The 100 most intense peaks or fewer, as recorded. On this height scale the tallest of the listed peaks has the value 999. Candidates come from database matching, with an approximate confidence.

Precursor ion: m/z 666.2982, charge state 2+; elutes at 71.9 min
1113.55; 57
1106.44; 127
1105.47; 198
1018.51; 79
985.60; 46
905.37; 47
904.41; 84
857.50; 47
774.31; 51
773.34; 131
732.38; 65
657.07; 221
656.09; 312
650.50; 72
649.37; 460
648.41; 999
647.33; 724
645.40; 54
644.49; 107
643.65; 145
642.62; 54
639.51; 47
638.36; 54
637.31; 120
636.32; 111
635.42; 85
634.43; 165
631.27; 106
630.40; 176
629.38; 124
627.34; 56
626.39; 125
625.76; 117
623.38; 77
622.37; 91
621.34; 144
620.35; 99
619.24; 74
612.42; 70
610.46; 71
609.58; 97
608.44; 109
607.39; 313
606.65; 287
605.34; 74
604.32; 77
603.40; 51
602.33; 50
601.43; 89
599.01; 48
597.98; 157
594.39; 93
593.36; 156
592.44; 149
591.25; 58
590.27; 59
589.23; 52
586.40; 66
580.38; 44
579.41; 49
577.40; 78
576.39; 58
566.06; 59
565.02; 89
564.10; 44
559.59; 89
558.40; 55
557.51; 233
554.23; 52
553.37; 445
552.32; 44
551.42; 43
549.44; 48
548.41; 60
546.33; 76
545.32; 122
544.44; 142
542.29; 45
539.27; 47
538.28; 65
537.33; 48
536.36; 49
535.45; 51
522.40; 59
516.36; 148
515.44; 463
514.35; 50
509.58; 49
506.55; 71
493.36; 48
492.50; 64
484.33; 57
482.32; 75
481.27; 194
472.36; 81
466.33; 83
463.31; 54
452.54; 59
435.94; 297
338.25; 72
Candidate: LLSNMM[+15.9949]C[+57.0215]QYR
Chance of being right: 0.90
Calculated monoisotopic mass: 1330.5832 Da; Precursor mass error: -1.0 ppm; Share of listed intensity explained: 13%; Bond coverage: 7 of 9; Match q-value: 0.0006; Precursor neutral mass: 1330.582 Da; Order not shown by the fragments: Y9-R10
Fragment annotation: y2 at 338.25, y3 at 466.33, b5-NH3 at 542.29, y8^2 at 553.37, y4 at 626.39, y4+i at 627.34, y5 at 773.34, y5+i at 774.31, y6 at 904.41, y6+i at 905.37, y7 at 1018.51, y8 at 1105.47, y8+i at 1106.44

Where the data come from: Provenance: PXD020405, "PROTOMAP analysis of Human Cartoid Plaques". Derived from Homo sapiens. The sample: material: carotid atherosclerotic plaque tissue; clinical group: carotid atherosclerosis; method: SDS-PAGE in-gel tryptic digest, label-free LC-MS/MS; fraction: gel band 20. Enzyme: trypsin. Fragmentation was carried out by CID. MS2 resolution: low (0.5 m/z tolerance).